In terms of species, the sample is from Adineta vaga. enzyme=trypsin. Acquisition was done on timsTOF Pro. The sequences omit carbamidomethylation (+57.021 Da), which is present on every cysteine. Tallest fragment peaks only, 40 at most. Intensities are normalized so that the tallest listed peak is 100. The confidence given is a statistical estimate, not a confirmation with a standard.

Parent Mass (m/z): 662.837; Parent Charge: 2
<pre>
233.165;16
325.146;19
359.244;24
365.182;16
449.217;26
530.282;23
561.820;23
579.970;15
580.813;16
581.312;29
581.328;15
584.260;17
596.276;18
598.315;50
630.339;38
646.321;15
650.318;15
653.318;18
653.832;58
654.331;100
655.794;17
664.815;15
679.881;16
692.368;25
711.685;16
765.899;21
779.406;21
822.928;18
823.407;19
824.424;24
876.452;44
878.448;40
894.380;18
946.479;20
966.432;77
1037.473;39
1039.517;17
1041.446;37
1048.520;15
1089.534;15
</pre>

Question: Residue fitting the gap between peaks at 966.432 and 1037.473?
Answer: The separation is 71.041, consistent with alanine (A) at residue mass 71.037.

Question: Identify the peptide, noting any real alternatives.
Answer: ERYPSFADALR 0.99

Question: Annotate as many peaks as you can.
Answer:
359.244 → y3
449.217 → b3
598.315 → y10 2+
653.832 → p-H2O 2+
654.331 → p-NH3 2+
692.368 → y6
779.406 → y7
876.452 → y8
966.432 → b8
1037.473 → b9
1039.517 → y9

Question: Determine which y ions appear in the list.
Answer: y3, y6, y7, y8, y9 and y10.